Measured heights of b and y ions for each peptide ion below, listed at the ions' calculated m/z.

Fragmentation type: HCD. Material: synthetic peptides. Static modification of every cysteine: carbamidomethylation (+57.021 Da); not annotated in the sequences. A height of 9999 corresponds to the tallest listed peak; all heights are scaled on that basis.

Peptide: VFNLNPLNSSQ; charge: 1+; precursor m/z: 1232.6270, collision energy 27
BEGIN PEAKS
1086.558(262) = b10
999.526(781) = b9
986.490(151) = y9
912.494(682) = b8
872.447(192) = y8
798.451(953) = b7
759.363(1164) = y7
685.367(601) = b6
645.320(9999) = y6
588.314(1557) = b5
548.267(77) = y5
474.271(496) = b4
435.183(468) = y4
361.187(942) = b3
247.144(161) = b2
234.108(116) = y2
END PEAKS

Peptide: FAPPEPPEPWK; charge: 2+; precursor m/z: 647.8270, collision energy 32
BEGIN PEAKS
1076.541(705) = y9
979.488(1457) = y8
882.436(287) = y7
865.409(22) = b8
753.393(2666) = y6
736.366(20) = b7
656.340(226) = y5
574.293(18) = y10²⁺
559.287(30) = y4
542.261(15) = b5
538.774(9999) = y9²⁺
490.248(1282) = y8²⁺
430.245(997) = y3
377.200(509) = y6²⁺
333.192(164) = y2
328.674(23) = y5²⁺
316.166(69) = b3
219.113(336) = b2
147.113(419) = y1
END PEAKS

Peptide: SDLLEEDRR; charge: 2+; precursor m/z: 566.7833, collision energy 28
BEGIN PEAKS
958.448(463) = b8
817.416(157) = y6
802.346(1161) = b7
704.332(345) = y5
687.320(1478) = b6
575.290(354) = y4
558.277(2142) = b5
523.267(234) = y8²⁺
465.754(9999) = y7²⁺
446.247(361) = y3
429.234(972) = b4
409.212(400) = y6²⁺
352.670(116) = y5²⁺
331.220(4885) = y2
316.150(1968) = b3
288.148(461) = y4²⁺
203.066(287) = b2
175.119(1150) = y1
END PEAKS

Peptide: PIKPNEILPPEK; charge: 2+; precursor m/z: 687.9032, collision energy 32
BEGIN PEAKS
1164.662(1356) = y10
1036.567(6225) = y9
1002.598(209) = b9
939.515(254) = y8
905.545(1200) = b8
792.461(574) = b7
696.429(261) = y6
679.377(654) = b6
583.345(1582) = y5
582.835(3862) = y10²⁺
518.787(227) = y9²⁺
470.261(9999) = y4
436.292(176) = b4
373.208(1236) = y3
339.239(977) = b3
211.144(2079) = b2
147.113(1219) = y1
END PEAKS

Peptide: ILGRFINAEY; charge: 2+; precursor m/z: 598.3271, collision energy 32
BEGIN PEAKS
1082.563(3108) = y9
1014.573(9999) = b9
969.479(7011) = y8
912.457(176) = y7
885.531(8490) = b8
814.493(6313) = b7
700.450(3381) = b6
587.366(1500) = b5
443.269(873) = b8²⁺
440.298(1061) = b4
407.750(1197) = b7²⁺
382.161(154) = y3
350.729(189) = b6²⁺
311.124(630) = y2
227.175(1656) = b2
182.081(8271) = y1
END PEAKS

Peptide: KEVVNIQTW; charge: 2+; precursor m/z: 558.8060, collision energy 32
BEGIN PEAKS
912.515(1936) = b8
811.467(3640) = b7
683.409(4299) = b6
570.325(4572) = b5
456.761(266) = b8²⁺
456.282(2524) = b4
434.203(524) = y3
406.237(300) = b7²⁺
357.213(2053) = b3
342.208(612) = b6²⁺
306.145(9672) = y2
258.145(1039) = b2
205.097(9999) = y1
END PEAKS

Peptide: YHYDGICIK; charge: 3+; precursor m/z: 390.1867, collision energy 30
BEGIN PEAKS
636.241(4411) = b5
590.333(254) = y5
579.220(243) = b4
533.312(2466) = y4
464.193(1359) = b3
420.228(9999) = y3
301.130(6835) = b2
260.197(2246) = y2
210.617(329) = y3²⁺
147.113(4404) = y1
END PEAKS